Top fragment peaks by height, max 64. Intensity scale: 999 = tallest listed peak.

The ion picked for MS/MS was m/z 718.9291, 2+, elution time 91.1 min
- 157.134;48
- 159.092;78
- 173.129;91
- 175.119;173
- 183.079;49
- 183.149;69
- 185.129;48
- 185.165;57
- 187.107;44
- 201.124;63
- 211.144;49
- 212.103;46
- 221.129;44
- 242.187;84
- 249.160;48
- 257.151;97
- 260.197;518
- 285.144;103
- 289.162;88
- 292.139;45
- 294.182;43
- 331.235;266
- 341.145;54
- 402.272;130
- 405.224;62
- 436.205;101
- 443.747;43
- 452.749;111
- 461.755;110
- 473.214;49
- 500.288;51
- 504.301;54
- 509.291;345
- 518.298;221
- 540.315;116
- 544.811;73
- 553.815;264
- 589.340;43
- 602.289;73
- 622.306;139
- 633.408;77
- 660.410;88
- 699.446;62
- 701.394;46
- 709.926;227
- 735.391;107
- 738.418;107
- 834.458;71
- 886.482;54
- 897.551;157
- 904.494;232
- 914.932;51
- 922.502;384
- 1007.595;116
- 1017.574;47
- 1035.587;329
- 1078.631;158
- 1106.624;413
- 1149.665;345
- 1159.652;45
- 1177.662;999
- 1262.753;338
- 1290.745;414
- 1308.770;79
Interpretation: [Acetyl]-ELVRPTPSLAALK
Probability correct: 0.60
Identified fragments: {"1177.662": "b11", "260.197": "y2", "1290.745": "b12", "1106.624": "b10", "922.502": "b8", "1149.665": "a11", "509.291": "b9-H2O²⁺", "1262.753": "a12", "1035.587": "b9", "331.235": "y3", "553.815": "b10²⁺", "904.494": "b8-H2O", "709.926": "precursor-H2O²⁺", "518.298": "b9²⁺", "1078.631": "a10", "897.551": "y9", "402.272": "y4", "1007.595": "a9", "540.315": "b4", "452.749": "b8-H2O²⁺", "461.755": "b8²⁺", "738.418": "b6", "285.144": "b2", "257.151": "a2", "173.129": "int(SL-CO)", "242.187": "y2-H2O", "633.408": "y12²⁺", "544.811": "b10-H2O²⁺", "201.124": "int(SL)", "699.446": "y7", "157.134": "int(LA-CO)", "185.129": "int(LA)", "1017.574": "b9-H2O", "1159.652": "b11-H2O", "589.340": "b11²⁺"}

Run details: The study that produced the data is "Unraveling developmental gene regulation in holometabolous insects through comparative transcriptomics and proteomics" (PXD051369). The sample under study is from Bombyx mori. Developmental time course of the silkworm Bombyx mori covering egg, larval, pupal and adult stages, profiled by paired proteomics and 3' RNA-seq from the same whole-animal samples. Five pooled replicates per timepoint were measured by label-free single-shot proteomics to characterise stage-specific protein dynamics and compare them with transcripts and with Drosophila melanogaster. Experimental condition: material: whole animal; time: pupa, day 3 post-pupation; stage: pupa. The peptides come from proteins digested with trypsin. The instrument was Orbitrap Exploris 480, and the fragmentation method was HCD.